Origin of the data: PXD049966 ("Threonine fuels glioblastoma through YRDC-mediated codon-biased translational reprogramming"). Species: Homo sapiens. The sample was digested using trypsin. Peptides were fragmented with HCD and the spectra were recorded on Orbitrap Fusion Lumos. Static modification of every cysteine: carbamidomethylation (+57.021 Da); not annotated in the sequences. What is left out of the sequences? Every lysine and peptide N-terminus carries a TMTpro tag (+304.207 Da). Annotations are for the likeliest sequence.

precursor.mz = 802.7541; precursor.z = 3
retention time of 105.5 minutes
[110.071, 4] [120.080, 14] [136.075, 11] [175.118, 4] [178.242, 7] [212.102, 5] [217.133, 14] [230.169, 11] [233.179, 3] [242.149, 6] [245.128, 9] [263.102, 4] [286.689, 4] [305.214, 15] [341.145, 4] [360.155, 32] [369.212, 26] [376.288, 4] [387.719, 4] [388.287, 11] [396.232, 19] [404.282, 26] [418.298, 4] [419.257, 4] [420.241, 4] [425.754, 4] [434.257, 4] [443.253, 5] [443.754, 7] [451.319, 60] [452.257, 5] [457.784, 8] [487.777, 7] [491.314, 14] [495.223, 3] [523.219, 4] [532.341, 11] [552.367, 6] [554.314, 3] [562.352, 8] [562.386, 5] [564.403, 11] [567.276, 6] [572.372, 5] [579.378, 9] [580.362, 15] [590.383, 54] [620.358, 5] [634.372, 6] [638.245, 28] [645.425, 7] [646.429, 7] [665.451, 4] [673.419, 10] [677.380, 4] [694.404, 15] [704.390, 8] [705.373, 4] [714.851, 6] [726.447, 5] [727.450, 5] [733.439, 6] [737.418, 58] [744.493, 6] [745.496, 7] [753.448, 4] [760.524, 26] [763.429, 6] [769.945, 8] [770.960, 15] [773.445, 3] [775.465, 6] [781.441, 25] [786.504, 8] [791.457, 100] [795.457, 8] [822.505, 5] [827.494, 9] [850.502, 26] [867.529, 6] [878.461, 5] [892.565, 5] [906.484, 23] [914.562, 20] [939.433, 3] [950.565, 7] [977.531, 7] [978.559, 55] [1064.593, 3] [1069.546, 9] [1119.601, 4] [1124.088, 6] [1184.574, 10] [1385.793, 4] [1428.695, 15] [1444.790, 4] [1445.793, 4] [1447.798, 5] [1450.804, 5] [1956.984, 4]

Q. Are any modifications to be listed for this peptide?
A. Yes. To report: oxidation on M4.

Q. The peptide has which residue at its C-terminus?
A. Lysine (K)

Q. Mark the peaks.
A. y1 +K 451.32; y2 +E 580.36; y3 +N 694.40; y4 +P 791.46; y4^2 396.23; y5 +D 906.48; y6 +Y 1069.55; y7 +D 1184.57; y9 +PF 1428.70; y9^2 714.85; b1 +V 404.28; b2 +S 491.31; b3 +V 590.38; b4 +M(ox) 737.42; b5 +L 850.50; b6 +Q 978.56; y2-H2O 562.35; y3-NH3 677.38; y4-H2O 773.45; y4-NH3^2 387.72; b3-H2O 572.37; b4-CH4SO 673.42; b5-CH4SO 786.50; b6-CH4SO 914.56; a1 376.29; a3 562.39; a5 822.51; a6 950.57; PN internal 212.10; PF-CO internal 217.13; LQ internal 242.15; PF internal 245.13; FD internal 263.10; PNE internal 341.15; PFD internal 360.16; PFDY internal 523.22; PFDYD internal 638.25; imm(F) 120.08; imm(Y) 136.08; whole tag 305.21

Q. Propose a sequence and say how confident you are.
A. VSVM(ox)LQPFDYDPNEK (99%)

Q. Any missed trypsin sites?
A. No, none.